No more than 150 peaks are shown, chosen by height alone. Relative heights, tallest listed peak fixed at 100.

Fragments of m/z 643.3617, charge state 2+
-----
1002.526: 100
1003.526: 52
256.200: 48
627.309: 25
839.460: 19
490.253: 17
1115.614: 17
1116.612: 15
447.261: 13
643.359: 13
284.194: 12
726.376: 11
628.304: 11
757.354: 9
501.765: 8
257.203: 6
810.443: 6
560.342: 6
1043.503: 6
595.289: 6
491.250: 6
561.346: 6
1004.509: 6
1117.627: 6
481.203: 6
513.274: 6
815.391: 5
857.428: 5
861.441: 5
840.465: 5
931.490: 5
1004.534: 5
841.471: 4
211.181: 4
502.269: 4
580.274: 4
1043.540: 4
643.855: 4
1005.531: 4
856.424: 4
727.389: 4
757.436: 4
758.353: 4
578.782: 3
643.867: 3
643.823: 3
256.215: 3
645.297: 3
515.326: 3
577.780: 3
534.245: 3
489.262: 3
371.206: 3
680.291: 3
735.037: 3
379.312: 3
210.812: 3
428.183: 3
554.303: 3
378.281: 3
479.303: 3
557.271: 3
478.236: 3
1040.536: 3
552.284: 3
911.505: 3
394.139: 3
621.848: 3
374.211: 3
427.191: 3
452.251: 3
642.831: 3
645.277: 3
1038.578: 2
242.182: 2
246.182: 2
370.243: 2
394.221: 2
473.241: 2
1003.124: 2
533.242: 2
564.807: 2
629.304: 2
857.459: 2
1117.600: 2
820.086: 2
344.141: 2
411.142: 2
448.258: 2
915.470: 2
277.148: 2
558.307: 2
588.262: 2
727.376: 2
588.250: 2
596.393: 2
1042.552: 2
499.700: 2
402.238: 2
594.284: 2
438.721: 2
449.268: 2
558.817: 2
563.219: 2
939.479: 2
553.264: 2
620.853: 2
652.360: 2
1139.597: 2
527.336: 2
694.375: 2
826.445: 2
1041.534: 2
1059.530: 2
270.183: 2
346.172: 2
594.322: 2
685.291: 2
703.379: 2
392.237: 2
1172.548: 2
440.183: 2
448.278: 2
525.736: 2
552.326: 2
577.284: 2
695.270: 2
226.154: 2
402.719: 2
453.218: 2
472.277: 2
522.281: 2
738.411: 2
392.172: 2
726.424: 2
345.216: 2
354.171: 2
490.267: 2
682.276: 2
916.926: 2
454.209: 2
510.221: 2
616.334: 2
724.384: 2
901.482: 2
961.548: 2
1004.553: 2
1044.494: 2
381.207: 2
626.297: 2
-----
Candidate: [Carbamidomethyl]-IIYIVHDEVK [favoured]
Precursor neutral mass: 1284.709 Da
Labelled peaks: y8 (1002.526) | y8 13C (1003.526) | a2 (256.200) | y5 (627.309) | y7 (839.460) | y4 (490.253) | y9 (1115.614) | y9 13C (1116.612) | b3 (447.261) | parent^2+ (643.359) | b2 (284.194) | y6 (726.376) | y8^2+ (501.765) | a2 13C (257.203) | b4 (560.342) | int VHDE (481.203) | y7 13C (840.465) | y8 13C2 (1004.534) | y7 13C2 (841.471) | y8^2+ 13C (502.269) | parent^2+ 13C (643.855) | y8 13C3 (1005.531) | b8 (1040.536) | b7 (911.505) | y2 (246.182) | y9^2+ (558.307) | y6 13C (727.376) | b9 (1139.597) | b8 13C (1041.534)

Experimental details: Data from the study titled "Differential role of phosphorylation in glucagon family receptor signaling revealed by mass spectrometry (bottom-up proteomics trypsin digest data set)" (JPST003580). organism=Homo sapiens. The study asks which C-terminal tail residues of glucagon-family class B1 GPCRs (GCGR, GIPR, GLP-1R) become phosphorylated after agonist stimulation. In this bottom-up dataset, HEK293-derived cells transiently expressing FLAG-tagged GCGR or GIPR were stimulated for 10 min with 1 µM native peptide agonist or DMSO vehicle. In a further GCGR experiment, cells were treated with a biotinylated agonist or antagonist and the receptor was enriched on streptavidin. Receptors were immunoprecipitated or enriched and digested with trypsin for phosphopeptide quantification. Sample details: strain: FreeStyle 293-F; material: cells; treatment: vehicle (DMSO); time: 10 min. The enzyme used for digestion was trypsin.